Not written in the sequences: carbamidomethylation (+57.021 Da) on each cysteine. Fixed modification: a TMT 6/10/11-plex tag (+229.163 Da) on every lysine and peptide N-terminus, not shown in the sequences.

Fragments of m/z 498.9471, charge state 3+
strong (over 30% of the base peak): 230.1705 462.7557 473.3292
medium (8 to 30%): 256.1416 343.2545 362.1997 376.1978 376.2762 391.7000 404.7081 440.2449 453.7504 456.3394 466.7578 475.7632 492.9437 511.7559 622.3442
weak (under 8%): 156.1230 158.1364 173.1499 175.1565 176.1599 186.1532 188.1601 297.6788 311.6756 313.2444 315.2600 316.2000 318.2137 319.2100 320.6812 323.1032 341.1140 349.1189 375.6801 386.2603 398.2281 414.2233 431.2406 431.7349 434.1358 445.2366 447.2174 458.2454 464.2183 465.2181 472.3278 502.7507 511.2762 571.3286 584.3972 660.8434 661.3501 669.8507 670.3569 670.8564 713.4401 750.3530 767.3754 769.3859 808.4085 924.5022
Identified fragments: none made
Candidate peptides: none found
Measured neutral mass: 1493.819 Da

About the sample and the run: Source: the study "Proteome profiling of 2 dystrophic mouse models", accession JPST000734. The analysed material came from Mus musculus. Sample conditions: strain: C57BL/6 background; material: tibialis anterior muscle; health: mixed: healthy and Duchenne muscular dystrophy models; time: 16 weeks of age; multiplexed genotypes: wild type, mdx, mdx52 (3 mice each); fraction: IEF fraction 43. Digestion: trypsin. Spectra from Q Exactive, fragmentation method HCD.